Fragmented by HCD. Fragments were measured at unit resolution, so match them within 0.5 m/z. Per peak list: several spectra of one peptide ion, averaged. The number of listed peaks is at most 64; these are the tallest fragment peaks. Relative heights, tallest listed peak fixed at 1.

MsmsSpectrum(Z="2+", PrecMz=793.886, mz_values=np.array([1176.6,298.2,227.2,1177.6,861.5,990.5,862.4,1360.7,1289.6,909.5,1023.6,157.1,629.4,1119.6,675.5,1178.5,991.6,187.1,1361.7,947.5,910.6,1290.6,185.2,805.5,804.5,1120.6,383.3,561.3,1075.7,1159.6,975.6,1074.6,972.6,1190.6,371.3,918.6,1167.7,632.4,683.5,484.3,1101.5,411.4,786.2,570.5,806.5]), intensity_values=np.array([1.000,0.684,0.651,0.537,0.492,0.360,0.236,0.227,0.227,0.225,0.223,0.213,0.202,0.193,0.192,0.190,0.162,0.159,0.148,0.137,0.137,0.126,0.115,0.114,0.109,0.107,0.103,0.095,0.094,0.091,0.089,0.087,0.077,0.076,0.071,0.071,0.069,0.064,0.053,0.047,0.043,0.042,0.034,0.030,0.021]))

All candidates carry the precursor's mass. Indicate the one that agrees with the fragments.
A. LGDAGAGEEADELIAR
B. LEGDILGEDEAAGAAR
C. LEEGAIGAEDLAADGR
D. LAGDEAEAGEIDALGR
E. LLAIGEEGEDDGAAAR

Best fit: E
Ion matches (b and y): 0 for A, 0 for B, 0 for C, 2 for D and 11 for E.

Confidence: 99%
Peak identities: 157.1 [y1-H2O], 227.2 [b2], 298.2 [b3], 371.3 [y4-NH3], 383.3 [a4], 411.4 [b4], 675.5 [y7], 804.5 [y8], 861.5 [y9], 862.4 [y9 isotope], 972.6 [y10-H2O], 990.5 [y10], 991.6 [y10 isotope], 1101.5 [y11-H2O], 1119.6 [y11], 1120.6 [y11 isotope], 1159.6 [y12-NH3], 1176.6 [y12], 1177.6 [y12 isotope], 1289.6 [y13], 1290.6 [y13 isotope], 1360.7 [y14], 1361.7 [y14 isotope]